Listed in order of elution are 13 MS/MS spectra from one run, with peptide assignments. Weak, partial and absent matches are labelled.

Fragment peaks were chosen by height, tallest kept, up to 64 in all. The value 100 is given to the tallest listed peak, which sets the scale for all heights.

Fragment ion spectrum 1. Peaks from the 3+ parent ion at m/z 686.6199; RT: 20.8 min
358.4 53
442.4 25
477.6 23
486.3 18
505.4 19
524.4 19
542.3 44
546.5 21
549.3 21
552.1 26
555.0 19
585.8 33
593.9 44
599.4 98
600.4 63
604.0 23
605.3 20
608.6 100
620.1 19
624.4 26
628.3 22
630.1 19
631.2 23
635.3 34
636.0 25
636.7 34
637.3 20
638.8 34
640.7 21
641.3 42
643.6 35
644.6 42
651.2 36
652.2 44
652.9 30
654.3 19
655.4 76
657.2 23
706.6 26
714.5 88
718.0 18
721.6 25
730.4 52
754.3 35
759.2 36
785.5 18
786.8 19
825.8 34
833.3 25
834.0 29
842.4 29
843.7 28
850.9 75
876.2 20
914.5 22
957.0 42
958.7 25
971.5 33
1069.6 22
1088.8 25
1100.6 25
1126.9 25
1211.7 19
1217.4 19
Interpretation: unidentified

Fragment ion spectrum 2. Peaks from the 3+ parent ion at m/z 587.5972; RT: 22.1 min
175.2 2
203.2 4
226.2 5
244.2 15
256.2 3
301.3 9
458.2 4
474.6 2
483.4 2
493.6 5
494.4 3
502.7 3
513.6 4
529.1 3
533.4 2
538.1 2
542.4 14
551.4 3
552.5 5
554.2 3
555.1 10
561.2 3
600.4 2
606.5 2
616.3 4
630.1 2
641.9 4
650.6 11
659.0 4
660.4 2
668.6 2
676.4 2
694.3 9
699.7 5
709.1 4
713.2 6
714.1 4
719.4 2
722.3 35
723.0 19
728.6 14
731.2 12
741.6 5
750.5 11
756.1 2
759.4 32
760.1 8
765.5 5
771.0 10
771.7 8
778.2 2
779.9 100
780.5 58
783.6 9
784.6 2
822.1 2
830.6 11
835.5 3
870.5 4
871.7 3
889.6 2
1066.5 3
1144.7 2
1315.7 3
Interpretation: TTDGSESPPD[+57.0215]TEKDPK
Assignment confidence: 0.40
Close rivals: TTDGSESPPDTEKD[+57.0215]PK, 0.10; TTDGSESPPDTE[+57.0215]KDPK, 0.10; TTDGSESPPDTEK[+57.0215]DPK, 0.05; something unlisted, 0.35
Positional isomers that this scan does not fully resolve.
Fragment annotation, taking the likeliest candidate: y2 244.2 | y5 616.3 | y9++ 542.4 | y11++ 650.6 | y12++ 694.3 | y13++ 722.3 | y14++ 779.9 | y15++ 830.6 | b2 203.2 | b14++ 759.4 | y2-H2O 226.2 | y9-NH3 1066.5 | y14-H2O++ 771.0 | y14-NH3++ 771.7 | b14-H2O++ 750.5 | a2 175.2

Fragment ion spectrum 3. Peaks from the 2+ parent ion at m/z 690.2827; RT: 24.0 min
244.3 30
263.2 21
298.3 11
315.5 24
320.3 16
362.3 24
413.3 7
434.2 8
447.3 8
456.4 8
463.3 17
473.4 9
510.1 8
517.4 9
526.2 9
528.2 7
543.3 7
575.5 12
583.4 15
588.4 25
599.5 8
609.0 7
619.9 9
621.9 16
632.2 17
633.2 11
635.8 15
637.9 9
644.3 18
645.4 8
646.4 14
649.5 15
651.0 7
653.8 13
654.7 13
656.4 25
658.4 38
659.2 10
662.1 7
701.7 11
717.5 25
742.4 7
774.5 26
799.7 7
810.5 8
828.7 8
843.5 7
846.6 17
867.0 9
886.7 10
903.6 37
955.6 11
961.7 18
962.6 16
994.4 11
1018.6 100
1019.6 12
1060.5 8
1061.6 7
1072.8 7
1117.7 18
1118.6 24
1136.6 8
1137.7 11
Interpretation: M[+15.9949]DVD[+57.0215]EEDSAAPK
Assignment confidence: 0.25
Close rivals: M[+15.9949]DVDE[+57.0215]EDSAAPK, 0.25; M[+15.9949]DVDEED[+57.0215]SAAPK, 0.10; M[+15.9949]DVDEE[+57.0215]DSAAPK, 0.10; something unlisted, 0.30
Positional isomers that this scan does not fully resolve.
Fragment annotation, taking the likeliest candidate: y2 244.3 | y3 315.5 | y5 473.4 | y6 588.4 | y7 717.5 | y8 846.6 | y9 1018.6 | y9++ 510.1 | y10 1117.7 | b2 263.2 | b3 362.3 | b8 994.4 | b10 1136.6 | y3-NH3 298.3 | y5-NH3 456.4 | y8-H2O 828.7 | b6-H2O 774.5 | b10-H2O 1118.6 | y9 iso1 1019.6

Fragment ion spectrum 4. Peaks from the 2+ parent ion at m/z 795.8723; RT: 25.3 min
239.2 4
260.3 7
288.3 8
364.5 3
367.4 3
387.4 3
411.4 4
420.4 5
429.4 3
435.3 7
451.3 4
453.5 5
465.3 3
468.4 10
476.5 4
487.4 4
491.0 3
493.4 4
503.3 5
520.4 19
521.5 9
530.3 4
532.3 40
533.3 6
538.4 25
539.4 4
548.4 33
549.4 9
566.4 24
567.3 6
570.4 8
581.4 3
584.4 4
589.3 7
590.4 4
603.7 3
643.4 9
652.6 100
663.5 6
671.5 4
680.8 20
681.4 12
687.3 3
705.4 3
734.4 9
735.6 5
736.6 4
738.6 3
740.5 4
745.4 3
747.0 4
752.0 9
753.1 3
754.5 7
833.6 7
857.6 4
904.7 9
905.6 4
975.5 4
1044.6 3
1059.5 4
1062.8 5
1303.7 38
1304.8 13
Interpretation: TE[+57.0215]PGSSAAVSDPC[+57.0215]KK
Assignment confidence: 0.65
Close rivals: [+57.0215]-TEPGSSAAVSDPC[+57.0215]KK, 0.10; something unlisted, 0.25
Positional isomers that this scan does not fully resolve.
Fragment annotation, taking the likeliest candidate: y3 435.3 | y4 532.3 | y6 734.4 | y7 833.6 | y8 904.7 | y9 975.5 | y10 1062.8 | y13 1303.7 | y13++ 652.6 | y14++ 745.4 | b2 288.3 | b7 687.3 | b9 857.6 | b11 1059.5 | y10-H2O 1044.6 | y11-H2O++ 566.4 | y13-H2O++ 643.4 | b3-H2O 367.4 | b8-H2O 740.5 | a2 260.3 | y4 iso1 533.3 | y6 iso1 735.6 | y8 iso1 905.6 | y13 iso1 1304.8

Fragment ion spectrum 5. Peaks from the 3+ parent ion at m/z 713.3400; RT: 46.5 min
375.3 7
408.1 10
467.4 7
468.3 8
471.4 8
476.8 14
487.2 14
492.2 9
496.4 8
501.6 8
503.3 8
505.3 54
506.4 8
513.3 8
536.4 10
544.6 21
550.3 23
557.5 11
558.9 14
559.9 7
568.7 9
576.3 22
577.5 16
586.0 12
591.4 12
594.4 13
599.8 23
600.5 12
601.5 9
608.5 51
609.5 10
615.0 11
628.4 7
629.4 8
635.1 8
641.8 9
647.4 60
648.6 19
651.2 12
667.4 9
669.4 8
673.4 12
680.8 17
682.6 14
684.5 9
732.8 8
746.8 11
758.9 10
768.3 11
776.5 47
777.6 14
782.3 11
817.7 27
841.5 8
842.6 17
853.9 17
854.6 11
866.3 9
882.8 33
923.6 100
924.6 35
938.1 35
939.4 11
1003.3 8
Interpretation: unassigned

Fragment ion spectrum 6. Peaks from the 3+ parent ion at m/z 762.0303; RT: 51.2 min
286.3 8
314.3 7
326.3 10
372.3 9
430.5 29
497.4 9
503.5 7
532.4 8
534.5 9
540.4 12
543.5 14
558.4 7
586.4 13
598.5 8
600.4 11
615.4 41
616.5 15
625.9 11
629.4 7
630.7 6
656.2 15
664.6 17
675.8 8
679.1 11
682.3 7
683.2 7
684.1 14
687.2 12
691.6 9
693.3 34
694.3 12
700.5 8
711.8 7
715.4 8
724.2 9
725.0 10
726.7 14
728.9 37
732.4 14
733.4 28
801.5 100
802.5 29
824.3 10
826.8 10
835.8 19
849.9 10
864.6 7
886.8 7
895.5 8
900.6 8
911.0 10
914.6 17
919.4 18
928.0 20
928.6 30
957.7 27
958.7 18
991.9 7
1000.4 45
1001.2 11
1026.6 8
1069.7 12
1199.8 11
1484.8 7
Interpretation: DGIN[+0.9840]GEKGEQGLQGVWGQPGEK
Assignment confidence: 0.35
Close rivals: DGINGEKGEQ[+0.9840]GLQGVWGQPGEK, 0.30; DGINGEKGEQGLQ[+0.9840]GVWGQPGEK, 0.25
Positional isomers that this scan does not fully resolve.
Protein: Collagen alpha-1(IV) chain (Col4a1, P08120)
Fragment annotation, taking the likeliest candidate: y4 430.5 | y5 558.4 | y6 615.4 | y7 801.5 | y8 900.6 | y9 957.7 | y10++ 543.5 | y16++ 849.9 | y19++ 1000.4 | b3 286.3 | b7 715.4 | b12 1199.8 | b13++ 664.6 | b14++ 693.3 | b16++ 835.8 | b18++ 928.0 | b21++ 1069.7 | y5-H2O 540.4 | y6-NH3 598.5 | b15-H2O++ 733.4 | y6 iso1 616.5 | y7 iso1 802.5 | y9 iso1 958.7

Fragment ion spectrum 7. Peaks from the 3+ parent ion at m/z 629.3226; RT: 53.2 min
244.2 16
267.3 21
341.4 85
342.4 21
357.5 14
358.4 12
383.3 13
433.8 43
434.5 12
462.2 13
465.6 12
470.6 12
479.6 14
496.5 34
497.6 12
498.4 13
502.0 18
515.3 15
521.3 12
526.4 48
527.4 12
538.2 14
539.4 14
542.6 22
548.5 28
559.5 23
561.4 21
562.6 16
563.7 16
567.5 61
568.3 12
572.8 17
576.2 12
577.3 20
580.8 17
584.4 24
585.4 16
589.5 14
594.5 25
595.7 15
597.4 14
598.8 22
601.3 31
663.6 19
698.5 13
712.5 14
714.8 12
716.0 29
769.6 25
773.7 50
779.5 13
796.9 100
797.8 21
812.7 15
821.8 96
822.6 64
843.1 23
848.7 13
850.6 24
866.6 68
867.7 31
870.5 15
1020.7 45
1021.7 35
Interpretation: FFNS[+27.9949]KPVTAPAELDPPK
Assignment confidence: 0.40
Close rivals: [+27.9949]-FFNSKPVTAPAELDPPK, 0.25; FFNSKPVT[+27.9949]APAELDPPK, 0.20; something unlisted, 0.15
Positional isomers that this scan does not fully resolve.
Protein: Period circadian protein (per, P07663)
Fragment annotation, taking the likeliest candidate: y2 244.2 | y3 341.4 | y6 698.5 | y7 769.6 | y8 866.6 | y8++ 433.8 | y15++ 796.9 | b7 848.7 | b9 1020.7 | b10++ 559.5 | b13++ 716.0 | b14++ 773.7 | b15++ 821.8 | a2 267.3 | y8 iso1 867.7 | b9 iso1 1021.7

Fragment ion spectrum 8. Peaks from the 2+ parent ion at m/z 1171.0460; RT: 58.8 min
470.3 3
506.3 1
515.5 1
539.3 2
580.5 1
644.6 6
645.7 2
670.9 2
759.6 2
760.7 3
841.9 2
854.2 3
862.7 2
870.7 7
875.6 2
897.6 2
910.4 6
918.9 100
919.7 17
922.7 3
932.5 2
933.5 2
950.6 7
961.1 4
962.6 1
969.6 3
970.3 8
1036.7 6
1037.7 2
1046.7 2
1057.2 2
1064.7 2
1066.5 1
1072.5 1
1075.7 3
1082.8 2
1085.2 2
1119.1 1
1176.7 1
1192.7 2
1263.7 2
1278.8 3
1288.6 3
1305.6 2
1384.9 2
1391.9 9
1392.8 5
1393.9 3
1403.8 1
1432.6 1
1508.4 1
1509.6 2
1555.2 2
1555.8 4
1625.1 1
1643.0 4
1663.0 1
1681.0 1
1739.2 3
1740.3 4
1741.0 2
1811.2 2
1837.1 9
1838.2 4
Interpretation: SSTETPPSYNQLNYN[+0.9840]ENLLR
Assignment confidence: 0.80
Close rivals: SSTETPPSYNQLN[+0.9840]YNENLLR, 0.10; SSTETPPSYNQLNYNEN[+0.9840]LLR, 0.05
Positional isomers that this scan does not fully resolve.
Protein: Period circadian protein (per, P07663)
Fragment annotation, taking the likeliest candidate: y4 515.5 | y5 644.6 | y6 759.6 | y7 922.7 | y8 1036.7 | y11 1391.9 | y15++ 918.9 | b9 950.6 | b11 1192.7 | b12-NH3 1288.6 | y5 iso1 645.7 | y8 iso1 1037.7 | y11 iso1 1392.8

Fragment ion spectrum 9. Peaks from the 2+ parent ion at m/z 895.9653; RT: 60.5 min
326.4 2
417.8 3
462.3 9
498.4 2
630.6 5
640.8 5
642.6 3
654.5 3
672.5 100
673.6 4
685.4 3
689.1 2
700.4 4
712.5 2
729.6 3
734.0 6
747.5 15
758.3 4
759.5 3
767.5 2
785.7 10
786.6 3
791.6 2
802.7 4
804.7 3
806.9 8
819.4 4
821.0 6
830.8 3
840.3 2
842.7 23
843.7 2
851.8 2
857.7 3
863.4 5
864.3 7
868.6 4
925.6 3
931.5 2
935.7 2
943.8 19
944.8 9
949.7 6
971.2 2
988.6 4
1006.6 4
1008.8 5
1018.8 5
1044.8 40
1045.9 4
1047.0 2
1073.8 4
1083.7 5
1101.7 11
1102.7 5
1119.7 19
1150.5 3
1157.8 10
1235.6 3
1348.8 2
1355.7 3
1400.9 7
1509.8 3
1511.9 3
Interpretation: [+27.9949]-ATFASQITTGIPIAESR
Assignment confidence: 0.35
Close rivals: ATFAS[+27.9949]QITTGIPIAESR, 0.25; AT[+27.9949]FASQITTGIPIAESR, 0.20; something unlisted, 0.20
Positional isomers that this scan does not fully resolve.
Protein: Period circadian protein (per, P07663)
Fragment annotation, taking the likeliest candidate: y4 462.3 | y6 672.5 | y7 785.7 | y8 842.7 | y9 943.8 | y10 1044.8 | y11 1157.8 | b7 747.5 | b9 949.7 | b10 1006.6 | b11 1119.7 | b14 1400.9 | y6-H2O 654.5 | y7-H2O 767.5 | y9-H2O 925.6 | b7-H2O 729.6 | b9-H2O 931.5 | b10-H2O 988.6 | b11-H2O 1101.7 | b15-H2O 1511.9 | y6 iso1 673.6 | y7 iso1 786.6 | y8 iso1 843.7 | y9 iso1 944.8 | y10 iso1 1045.9

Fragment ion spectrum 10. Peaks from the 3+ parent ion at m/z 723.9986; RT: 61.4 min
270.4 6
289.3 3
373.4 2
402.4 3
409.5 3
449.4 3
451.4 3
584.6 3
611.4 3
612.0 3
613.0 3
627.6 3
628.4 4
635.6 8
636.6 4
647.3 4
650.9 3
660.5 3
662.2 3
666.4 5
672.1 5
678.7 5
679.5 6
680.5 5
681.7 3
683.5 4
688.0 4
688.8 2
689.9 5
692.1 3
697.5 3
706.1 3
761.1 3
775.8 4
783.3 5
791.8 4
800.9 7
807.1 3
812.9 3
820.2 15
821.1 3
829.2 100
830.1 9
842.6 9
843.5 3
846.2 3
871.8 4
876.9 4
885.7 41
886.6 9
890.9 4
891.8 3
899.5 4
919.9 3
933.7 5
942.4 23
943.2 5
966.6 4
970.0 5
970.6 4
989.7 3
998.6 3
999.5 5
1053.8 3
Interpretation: unassigned

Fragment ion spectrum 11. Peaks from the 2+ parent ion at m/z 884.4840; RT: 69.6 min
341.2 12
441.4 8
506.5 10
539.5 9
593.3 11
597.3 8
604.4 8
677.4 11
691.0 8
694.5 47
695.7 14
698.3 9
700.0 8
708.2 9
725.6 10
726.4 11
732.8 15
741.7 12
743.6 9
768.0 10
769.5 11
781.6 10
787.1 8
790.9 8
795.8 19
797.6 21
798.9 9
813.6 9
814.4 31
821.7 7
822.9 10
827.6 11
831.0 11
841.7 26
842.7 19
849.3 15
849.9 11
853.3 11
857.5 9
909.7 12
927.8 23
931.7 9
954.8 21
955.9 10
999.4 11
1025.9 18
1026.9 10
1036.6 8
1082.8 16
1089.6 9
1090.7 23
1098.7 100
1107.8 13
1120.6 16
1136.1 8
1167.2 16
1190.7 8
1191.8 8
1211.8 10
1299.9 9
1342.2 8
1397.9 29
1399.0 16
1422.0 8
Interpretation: [+57.0215]-SILGEEGALFPHIVTK
Assignment confidence: 0.50
Close rivals: SILGE[+57.0215]EGALFPHIVTK, 0.15; something unlisted, 0.35
Positional isomers that this scan does not fully resolve.
Fragment annotation, taking the likeliest candidate: y6 694.5 | y7 841.7 | y8 954.8 | y9 1025.9 | y10 1082.8 | y11 1211.8 | y13 1397.9 | b7 743.6 | b8 814.4 | b9 927.8 | b13 1422.0 | b5-H2O 539.5 | b7-H2O 725.6 | b9-H2O 909.7 | y6 iso1 695.7 | y8 iso1 955.9 | y9 iso1 1026.9 | y13 iso1 1399.0

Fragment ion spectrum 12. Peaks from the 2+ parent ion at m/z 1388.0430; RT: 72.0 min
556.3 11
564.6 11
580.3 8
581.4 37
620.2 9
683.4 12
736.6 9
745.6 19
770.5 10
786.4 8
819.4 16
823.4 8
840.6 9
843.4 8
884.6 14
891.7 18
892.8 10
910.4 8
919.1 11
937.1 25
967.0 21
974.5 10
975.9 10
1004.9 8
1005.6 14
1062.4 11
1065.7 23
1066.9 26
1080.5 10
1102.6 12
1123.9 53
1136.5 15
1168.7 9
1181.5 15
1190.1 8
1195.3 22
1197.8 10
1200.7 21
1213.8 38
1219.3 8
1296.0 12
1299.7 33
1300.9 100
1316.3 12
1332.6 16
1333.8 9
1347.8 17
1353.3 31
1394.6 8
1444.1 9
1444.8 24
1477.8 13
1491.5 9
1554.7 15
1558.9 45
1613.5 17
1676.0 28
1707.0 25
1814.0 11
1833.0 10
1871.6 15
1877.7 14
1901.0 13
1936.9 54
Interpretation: YTDSN[+0.9840]GNSDDM[+15.9949]DGSSFSSFYSSFIK
Assignment confidence: 0.60
Close rivals: YTDSNGN[+0.9840]SDDM[+15.9949]DGSSFSSFYSSFIK, 0.05; something unlisted, 0.35
Positional isomers that this scan does not fully resolve.
Fragment annotation, taking the likeliest candidate: y5 581.4 | y7 891.7 | y9 1065.7 | y11 1299.7 | y14 1558.9 | b12 1332.6 | b8-NH3 823.4 | y7 iso1 892.8 | b12 iso1 1333.8

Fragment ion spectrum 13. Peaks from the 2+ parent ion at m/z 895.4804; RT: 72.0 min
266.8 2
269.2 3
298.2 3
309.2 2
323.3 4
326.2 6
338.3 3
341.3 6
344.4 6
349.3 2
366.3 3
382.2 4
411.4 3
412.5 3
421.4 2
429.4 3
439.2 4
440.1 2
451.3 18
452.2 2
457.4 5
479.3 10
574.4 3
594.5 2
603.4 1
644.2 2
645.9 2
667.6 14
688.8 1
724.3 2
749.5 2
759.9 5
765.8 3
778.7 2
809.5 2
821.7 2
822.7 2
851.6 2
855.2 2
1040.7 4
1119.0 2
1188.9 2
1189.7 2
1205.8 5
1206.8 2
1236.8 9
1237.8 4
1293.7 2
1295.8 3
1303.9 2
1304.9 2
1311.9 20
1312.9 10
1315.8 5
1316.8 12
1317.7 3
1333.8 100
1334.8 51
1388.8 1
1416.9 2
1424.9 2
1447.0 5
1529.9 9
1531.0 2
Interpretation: GGSAAIPPVTLTESLLNK with a sodium ion in place of a proton (+21.982 Da) (unlocalised)
Assignment confidence: 0.90
Protein: Period circadian protein (per-RA, G7H808)
Fragment annotation: y5 574.4 | y9 1040.7 | y11 1236.8 | y12 1333.8 | y12++ 667.6 | y13 1447.0 | b5 344.4 | b6 457.4 | b10 851.6 | b15 1416.9 | b16 1529.9 | y12-H2O 1315.8 | y12-NH3 1316.8 | b5-H2O 326.2 | b6-H2O 439.2 | a6 429.4 | y11 iso1 1237.8 | y12-NH3 iso1 1317.7 | y12 iso1 1334.8 | b16 iso1 1531.0

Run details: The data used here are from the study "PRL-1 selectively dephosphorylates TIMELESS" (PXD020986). The sample was taken from Drosophila melanogaster. tagged TIM or PER with kinases, plus PRL-1 or PRL-1 dsRNA. Recorded for this sample: strain: S2; material: cells, immunoprecipitated gel band. Digestion: trypsin. MS instrument: LTQ Orbitrap Elite | fragmentation: CID. The fragment scans are low resolution (about ±0.5 m/z).